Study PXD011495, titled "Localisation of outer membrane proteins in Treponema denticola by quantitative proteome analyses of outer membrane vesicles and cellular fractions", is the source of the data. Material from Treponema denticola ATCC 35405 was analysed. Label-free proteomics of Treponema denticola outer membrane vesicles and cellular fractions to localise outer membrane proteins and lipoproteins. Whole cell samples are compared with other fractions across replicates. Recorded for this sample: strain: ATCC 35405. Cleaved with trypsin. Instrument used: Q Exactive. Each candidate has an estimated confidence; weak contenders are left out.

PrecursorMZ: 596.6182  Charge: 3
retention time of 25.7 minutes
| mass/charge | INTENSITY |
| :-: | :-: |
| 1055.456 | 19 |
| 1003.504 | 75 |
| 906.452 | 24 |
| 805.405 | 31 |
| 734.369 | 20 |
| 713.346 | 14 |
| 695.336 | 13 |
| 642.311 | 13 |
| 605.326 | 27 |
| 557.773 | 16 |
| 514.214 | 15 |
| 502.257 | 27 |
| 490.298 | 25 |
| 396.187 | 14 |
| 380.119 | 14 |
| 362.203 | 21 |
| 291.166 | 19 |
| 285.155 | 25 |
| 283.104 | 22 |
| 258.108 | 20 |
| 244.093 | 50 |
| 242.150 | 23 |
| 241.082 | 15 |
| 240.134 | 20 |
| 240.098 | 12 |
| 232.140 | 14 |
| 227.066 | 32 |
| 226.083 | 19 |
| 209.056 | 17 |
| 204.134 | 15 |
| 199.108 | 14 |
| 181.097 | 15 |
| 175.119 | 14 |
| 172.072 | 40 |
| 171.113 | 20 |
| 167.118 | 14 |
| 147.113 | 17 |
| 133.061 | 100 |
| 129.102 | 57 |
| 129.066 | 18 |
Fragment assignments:
  147.11 y(1)
  204.13 y(2)
  291.17 y(3)
  362.20 y(4)
  490.30 y(5)
  605.33 y(6)
  734.37 y(7)
  805.41 y(8)
  906.45 y(9)
  1003.50 y(10)
  502.26 y(10)(2+)
  244.09 b(2)
  129.10 y(1)-18
  557.77 y(11)-18(2+)
  226.08 b(2)-18
  227.07 b(2)-17
  283.10 b(3)-18
  171.11 int PT-28
  172.07 int GN
  181.10 int PT-18
  199.11 int PT
  240.10 int QE-18
  242.15 int LQ
  258.11 int QE
  285.16 int GNL
  514.21 int PTAED
  642.31 int PTAEDK
Best hit: DQGNLQEPTAEDKASGK [99%]
Molecular formula: C72H118N22O31
Precursor error: -0.3 ppm
Intensity explained: 71%
Bond coverage: 11 of 16
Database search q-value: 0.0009
Order not shown by the fragments: D1-Q2, G3-E7